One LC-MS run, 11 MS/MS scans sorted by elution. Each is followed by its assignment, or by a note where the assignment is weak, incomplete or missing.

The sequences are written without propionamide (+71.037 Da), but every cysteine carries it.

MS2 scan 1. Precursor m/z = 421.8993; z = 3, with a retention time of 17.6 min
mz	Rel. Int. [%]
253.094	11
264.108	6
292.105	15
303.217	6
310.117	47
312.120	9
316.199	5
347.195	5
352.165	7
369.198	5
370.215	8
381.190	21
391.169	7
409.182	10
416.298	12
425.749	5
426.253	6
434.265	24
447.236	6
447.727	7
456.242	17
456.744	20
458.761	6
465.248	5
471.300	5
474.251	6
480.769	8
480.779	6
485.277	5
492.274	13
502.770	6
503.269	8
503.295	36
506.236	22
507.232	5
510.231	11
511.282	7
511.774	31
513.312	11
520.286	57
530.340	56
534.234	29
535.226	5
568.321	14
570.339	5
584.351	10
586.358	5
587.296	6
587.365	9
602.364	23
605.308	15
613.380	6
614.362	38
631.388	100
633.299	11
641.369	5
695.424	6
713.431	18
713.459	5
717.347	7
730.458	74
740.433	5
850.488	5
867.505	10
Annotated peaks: {"303.22": "y2 +RK", "416.30": "y3 +L", "530.34": "y4 +N", "631.39": "y5 +T", "316.20": "y5++", "730.46": "y6 +V", "434.27": "y7++ +H", "520.29": "y9++ +GD", "347.20": "y9+++", "534.23": "b5", "633.30": "b6 +V", "513.31": "y4-NH3", "613.38": "y5-H2O", "614.36": "y5-NH3", "713.43": "y6-NH3", "850.49": "y7-NH3", "425.75": "y7-NH3++", "511.28": "y9-H2O++", "511.77": "y9-NH3++", "568.32": "y10-NH3++", "506.24": "a5", "605.31": "a6", "253.09": "internal DH", "310.12": "internal GDH", "409.18": "internal GDHV", "426.25": "y7-NH3++ isotope"}
Interpretation: (-18.01)-ELGDHVTNLRK, 75% / anything else, 25%

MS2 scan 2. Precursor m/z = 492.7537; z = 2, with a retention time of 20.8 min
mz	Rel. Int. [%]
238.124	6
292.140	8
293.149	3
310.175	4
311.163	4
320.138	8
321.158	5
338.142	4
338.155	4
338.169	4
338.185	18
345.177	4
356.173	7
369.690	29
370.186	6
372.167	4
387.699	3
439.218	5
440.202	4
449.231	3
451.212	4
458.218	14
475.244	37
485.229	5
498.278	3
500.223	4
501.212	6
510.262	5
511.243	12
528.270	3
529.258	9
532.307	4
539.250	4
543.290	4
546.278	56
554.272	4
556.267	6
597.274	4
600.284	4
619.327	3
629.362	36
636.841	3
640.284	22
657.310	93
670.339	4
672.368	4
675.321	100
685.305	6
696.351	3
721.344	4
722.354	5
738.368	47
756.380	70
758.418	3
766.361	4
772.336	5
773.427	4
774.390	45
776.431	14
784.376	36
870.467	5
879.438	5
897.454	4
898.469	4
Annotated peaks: {"338.19": "y2 +YR", "475.24": "y3 +H", "546.28": "y4 +A", "675.32": "y5 +E", "338.17": "y5++", "774.39": "y6 +V", "387.70": "y6++", "310.18": "b3 +D(-18.01)IV", "439.22": "b4 +E", "510.26": "b5 +A", "321.16": "y2-NH3", "458.22": "y3-NH3", "528.27": "y4-H2O", "529.26": "y4-NH3", "657.31": "y5-H2O", "756.38": "y6-H2O", "372.17": "internal AHY", "501.21": "internal EAHY"}
Interpretation: D(-18.01)IVEAHYR, 85% / anything else, 15%
Mods: dehydration on D1

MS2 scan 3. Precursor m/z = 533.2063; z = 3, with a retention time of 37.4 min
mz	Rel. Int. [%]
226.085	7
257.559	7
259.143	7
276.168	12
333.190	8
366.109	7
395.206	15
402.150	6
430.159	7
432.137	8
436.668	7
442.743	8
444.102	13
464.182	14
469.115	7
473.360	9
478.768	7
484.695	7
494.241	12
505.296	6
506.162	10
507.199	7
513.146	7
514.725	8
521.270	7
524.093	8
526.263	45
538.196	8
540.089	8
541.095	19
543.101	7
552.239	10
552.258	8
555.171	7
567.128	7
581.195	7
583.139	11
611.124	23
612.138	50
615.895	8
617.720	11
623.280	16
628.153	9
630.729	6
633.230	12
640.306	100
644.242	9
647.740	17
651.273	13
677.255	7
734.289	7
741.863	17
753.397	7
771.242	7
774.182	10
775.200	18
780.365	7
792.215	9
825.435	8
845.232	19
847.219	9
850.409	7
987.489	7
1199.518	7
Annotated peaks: {"276.17": "y2 +TR", "526.26": "y4 +SY", "640.31": "y5 +N", "753.40": "y6 +I", "987.49": "y8 +YA", "494.24": "y8++", "540.09": "b4", "611.12": "b5 +A", "774.18": "b6 +Y", "845.23": "b7 +A", "259.14": "y2-NH3", "623.28": "y5-NH3"}
Interpretation: NEQDAYAINSYTR, carrying an iron(III) ion in place of three protons (+52.911 Da) at an undetermined site, 90%

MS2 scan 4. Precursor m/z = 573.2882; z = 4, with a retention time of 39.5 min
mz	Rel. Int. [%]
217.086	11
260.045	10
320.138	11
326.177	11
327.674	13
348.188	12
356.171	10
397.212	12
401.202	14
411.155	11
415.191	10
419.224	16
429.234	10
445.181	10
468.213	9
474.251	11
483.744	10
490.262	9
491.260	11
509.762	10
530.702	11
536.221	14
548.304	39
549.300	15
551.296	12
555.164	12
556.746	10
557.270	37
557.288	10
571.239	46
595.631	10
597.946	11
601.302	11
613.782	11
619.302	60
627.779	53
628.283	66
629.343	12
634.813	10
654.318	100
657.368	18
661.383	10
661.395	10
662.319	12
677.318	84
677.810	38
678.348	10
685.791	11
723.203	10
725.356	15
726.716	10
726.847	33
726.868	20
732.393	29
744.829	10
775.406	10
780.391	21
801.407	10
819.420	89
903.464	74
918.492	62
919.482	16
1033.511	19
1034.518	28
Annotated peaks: {"557.27": "y5", "654.32": "y6 +P", "725.36": "y7 +A", "445.18": "b4", "571.24": "b11++", "627.78": "b12++ +L", "677.32": "b13++ +V", "726.85": "b14++ +V", "919.48": "y9-H2O", "628.28": "b12++ isotope"}
Interpretation: SGYHQSASEHGLVVIAPDT(-18.01)SPR, 15% / SGYHQSASEHGLVVIAPDTS(-18.01)PR, 10% / SGYHQSASEHGLVVIAPD(-18.01)TSPR, 10% / anything else, 65%

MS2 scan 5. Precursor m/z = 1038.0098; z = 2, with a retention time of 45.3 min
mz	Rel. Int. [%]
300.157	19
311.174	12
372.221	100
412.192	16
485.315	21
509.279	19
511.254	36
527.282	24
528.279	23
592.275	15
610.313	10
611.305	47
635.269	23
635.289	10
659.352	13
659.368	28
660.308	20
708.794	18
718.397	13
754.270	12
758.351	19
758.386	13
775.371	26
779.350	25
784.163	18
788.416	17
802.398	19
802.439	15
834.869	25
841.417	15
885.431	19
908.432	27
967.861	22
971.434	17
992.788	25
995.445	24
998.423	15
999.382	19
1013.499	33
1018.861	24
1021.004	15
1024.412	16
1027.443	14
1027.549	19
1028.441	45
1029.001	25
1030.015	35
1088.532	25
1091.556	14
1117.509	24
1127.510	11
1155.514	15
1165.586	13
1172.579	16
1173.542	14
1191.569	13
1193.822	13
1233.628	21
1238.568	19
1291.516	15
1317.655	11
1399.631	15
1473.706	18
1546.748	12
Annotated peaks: {"372.22": "y3 +PQK", "485.32": "y4 +I", "659.35": "y5 +C", "1088.53": "y10", "1317.66": "y12 +QT", "527.28": "b5", "885.43": "b8 +TEQ", "1172.58": "y11-NH3", "908.43": "y17-NH3++", "509.28": "b5-H2O", "610.31": "b6-H2O", "611.31": "b6-NH3", "1155.51": "b11-NH3", "1029.00": "p-NH3++", "300.16": "internal LGE"}
Interpretation: QLGEVTEQTEGTAACIPQK via the M+1 peak, 55% / anything else, 45%

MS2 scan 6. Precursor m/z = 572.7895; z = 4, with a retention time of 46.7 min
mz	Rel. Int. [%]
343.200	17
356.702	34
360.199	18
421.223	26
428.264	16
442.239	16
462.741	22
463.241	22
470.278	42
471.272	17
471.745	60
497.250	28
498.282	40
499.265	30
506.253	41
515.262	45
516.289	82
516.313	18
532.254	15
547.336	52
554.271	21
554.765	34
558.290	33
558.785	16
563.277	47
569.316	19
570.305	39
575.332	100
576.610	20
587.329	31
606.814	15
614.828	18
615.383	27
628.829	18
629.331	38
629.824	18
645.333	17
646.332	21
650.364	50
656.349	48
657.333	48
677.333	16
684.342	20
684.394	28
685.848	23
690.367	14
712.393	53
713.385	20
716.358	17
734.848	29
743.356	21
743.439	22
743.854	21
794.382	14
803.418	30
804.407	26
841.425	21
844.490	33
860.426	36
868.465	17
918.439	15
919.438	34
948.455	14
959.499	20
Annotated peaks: {"360.20": "y3 +ANR", "516.29": "y5 +GV", "587.33": "y6 +A", "656.35": "y7 +S(-18.01)", "803.42": "y8 +F", "918.44": "y9 +D", "428.26": "b4", "575.33": "b5 +F", "712.39": "b6 +H", "356.70": "b6++", "841.43": "b7 +E", "421.22": "b7++", "471.75": "b8++ +T", "515.26": "b9++ +S", "628.83": "b11++ +NI", "685.85": "b12++ +N", "743.36": "b13++ +D", "442.24": "y4-NH3", "499.27": "y5-NH3", "570.31": "y6-NH3", "462.74": "b8-H2O++", "506.25": "b9-H2O++", "563.28": "b10-H2O++", "677.33": "b12-NH3++", "734.85": "b13-NH3++", "547.34": "a5", "684.39": "a6", "463.24": "b8-H2O++ isotope", "743.85": "b13++ isotope"}
Interpretation: RLTGFHETSNINDFS(-18.01)AGVANR, 85% / anything else, 15%
Mods: dehydration on S15

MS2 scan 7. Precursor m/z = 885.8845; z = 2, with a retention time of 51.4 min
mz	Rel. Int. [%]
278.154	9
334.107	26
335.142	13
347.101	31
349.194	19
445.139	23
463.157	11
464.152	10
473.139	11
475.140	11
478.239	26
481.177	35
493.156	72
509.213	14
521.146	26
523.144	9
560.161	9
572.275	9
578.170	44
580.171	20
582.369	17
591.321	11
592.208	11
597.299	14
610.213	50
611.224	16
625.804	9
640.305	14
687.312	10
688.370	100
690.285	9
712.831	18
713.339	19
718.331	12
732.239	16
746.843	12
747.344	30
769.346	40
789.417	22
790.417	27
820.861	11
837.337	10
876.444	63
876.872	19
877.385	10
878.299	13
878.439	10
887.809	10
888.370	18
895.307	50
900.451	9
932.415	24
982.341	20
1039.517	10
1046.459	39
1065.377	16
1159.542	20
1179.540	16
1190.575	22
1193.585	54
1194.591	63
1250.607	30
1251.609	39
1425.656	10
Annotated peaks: {"278.15": "y2 +MK", "349.19": "y3 +A", "478.24": "y4 +E", "591.32": "y5 +L", "688.37": "y6 +P", "789.42": "y7 +T", "876.44": "y8 +S", "1039.52": "y9 +Y", "1193.59": "y11 +PG", "597.30": "y11++", "1250.61": "y12 +G", "625.80": "y12++", "712.83": "y13++ +C", "347.10": "b3 +CGN(+0.98)", "521.15": "b4 +C", "578.17": "b5 +G", "732.24": "b7 +PG", "895.31": "b8 +Y", "982.34": "b9 +S", "560.16": "b5-H2O", "1065.38": "b10-H2O", "493.16": "a4", "876.87": "p-H2O++", "713.34": "y13++ isotope", "1194.59": "y11 isotope", "1251.61": "y12 isotope"}
Interpretation: CGN(+0.98)CGPGYSTPLEAMK, 98%
Mods: deamidation on N3

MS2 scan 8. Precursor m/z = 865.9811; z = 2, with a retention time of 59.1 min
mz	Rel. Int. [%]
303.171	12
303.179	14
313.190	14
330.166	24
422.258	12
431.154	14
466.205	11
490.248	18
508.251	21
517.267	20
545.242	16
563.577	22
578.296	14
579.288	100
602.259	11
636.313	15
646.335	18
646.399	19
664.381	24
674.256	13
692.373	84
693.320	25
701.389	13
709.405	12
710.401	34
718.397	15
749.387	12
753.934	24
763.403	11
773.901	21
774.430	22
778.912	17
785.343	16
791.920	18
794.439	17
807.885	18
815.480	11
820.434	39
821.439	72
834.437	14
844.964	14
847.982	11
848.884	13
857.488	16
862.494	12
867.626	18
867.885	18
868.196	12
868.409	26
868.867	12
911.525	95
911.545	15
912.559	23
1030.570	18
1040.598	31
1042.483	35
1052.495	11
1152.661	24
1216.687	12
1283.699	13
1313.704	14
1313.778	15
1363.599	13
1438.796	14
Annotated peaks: {"303.18": "y2 +QR", "517.27": "y4 +VD", "701.39": "y6 +AI", "911.53": "y8 +PL", "1152.66": "y10 +LQ", "313.19": "b4", "579.29": "b6 +HE", "692.37": "b7 +L", "820.43": "b8 +Q", "1030.57": "b10 +PL", "1313.78": "b13 +AIV", "778.91": "b15++ +DQ", "664.38": "a7", "508.25": "internal HELQ"}
Interpretation: LAAGHELQPLAIVDQR, 99%
Mods: none

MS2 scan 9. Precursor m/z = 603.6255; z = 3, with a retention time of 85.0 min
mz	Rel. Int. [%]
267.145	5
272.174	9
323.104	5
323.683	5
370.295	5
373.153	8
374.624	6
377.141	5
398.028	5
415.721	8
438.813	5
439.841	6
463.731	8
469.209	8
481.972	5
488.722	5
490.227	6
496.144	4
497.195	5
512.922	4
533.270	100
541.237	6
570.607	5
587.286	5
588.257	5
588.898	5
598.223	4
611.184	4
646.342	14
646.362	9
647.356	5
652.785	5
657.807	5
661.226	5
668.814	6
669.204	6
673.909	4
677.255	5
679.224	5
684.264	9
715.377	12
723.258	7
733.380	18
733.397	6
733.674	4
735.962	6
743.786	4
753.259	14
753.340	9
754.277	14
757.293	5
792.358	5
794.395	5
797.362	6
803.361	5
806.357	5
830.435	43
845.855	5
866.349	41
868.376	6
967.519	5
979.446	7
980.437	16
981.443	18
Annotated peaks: {"533.27": "y5", "646.34": "y6 +L", "323.68": "y6++", "733.38": "y7 +S", "830.44": "y8 +P", "415.72": "y8++", "753.26": "b7", "866.35": "b8 +L", "979.45": "b9 +L", "715.38": "y7-H2O"}
Interpretation: LIGSVDDLLPSLPSSSR + an iron(III) ion in place of three protons (+52.911 Da) (site open), 40% / anything else, 60%

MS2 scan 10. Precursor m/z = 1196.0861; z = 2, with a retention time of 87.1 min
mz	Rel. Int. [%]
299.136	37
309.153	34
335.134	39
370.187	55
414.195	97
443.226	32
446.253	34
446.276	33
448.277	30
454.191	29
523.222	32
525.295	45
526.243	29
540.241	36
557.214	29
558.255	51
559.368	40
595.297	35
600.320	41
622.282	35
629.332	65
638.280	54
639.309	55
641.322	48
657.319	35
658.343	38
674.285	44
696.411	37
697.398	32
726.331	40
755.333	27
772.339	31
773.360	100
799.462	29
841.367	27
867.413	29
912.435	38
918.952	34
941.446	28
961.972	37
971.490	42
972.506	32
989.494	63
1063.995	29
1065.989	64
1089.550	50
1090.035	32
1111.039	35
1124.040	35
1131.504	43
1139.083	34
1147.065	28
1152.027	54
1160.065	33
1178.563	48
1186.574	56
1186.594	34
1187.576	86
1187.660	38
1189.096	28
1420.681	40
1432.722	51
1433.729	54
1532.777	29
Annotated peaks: {"446.25": "y4", "696.41": "y6 +HL", "971.49": "y8 +CT", "1432.72": "y12", "867.41": "y15++ +DSV", "414.20": "b4", "558.26": "b6 +GS", "657.32": "b7 +V", "772.34": "b8 +D", "1065.99": "b20++", "454.19": "b5-NH3", "540.24": "b6-H2O", "639.31": "b7-H2O", "755.33": "b8-NH3", "841.37": "b9-H2O", "1186.57": "p-H2O++", "526.24": "internal CTHL", "1433.73": "y12 isotope"}
Interpretation: VNAEGSVDSVFSQVCTHLDALK via the M+1 peak, 35% / VNAEGSVDSVFSQ(+0.98)VCTHLDALK, 30% / anything else, 35%

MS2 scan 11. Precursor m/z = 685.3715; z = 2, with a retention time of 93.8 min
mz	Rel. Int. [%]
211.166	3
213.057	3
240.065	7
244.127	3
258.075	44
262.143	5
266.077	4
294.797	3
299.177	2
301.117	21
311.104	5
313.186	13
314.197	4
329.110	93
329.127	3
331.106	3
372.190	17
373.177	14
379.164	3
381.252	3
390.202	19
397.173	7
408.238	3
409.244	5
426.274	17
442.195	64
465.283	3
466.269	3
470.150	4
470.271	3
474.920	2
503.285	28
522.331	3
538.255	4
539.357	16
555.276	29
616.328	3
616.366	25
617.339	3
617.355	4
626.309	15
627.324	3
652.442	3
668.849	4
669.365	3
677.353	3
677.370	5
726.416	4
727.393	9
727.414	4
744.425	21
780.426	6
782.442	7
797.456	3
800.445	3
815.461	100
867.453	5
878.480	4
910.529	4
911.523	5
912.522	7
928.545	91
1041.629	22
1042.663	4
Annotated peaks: {"262.14": "y2 +DK", "390.20": "y3 +Q", "503.29": "y4 +I", "616.37": "y5 +L", "744.43": "y6 +Q", "815.46": "y7 +A", "408.24": "y7++", "928.55": "y8 +L", "1041.63": "y9 +L", "258.08": "b2 +(+27.99)-DN", "329.11": "b3 +A", "442.20": "b4 +L", "555.28": "b5 +L", "626.31": "b6 +A", "867.45": "b8 +QL", "244.13": "y2-H2O", "372.19": "y3-H2O", "373.18": "y3-NH3", "726.42": "y6-H2O", "727.39": "y6-NH3", "797.46": "y7-H2O", "910.53": "y8-H2O", "911.52": "y8-NH3", "240.07": "b2-H2O", "311.10": "b3-H2O", "538.26": "b5-NH3", "301.12": "a3", "313.19": "internal LAQ", "426.27": "internal LLAQ"}
Interpretation: (+27.99)-DNALLAQLIQDK, 90%
Mods: formylation on the N-terminus

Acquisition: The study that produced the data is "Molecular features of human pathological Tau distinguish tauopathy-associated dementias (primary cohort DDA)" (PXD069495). The sample was sourced from Homo sapiens. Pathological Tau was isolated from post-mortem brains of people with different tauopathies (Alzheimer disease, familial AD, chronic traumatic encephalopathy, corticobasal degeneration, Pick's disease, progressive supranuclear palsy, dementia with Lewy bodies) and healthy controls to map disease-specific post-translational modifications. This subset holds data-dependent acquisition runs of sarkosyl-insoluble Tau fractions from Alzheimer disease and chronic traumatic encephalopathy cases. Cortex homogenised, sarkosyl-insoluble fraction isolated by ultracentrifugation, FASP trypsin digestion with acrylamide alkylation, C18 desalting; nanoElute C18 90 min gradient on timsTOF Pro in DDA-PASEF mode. The sample: material: cerebral cortex; clinical group: chronic traumatic encephalopathy; extract: sarkosyl-insoluble fraction. The enzyme used for digestion was trypsin. Spectra were acquired on timsTOF Pro.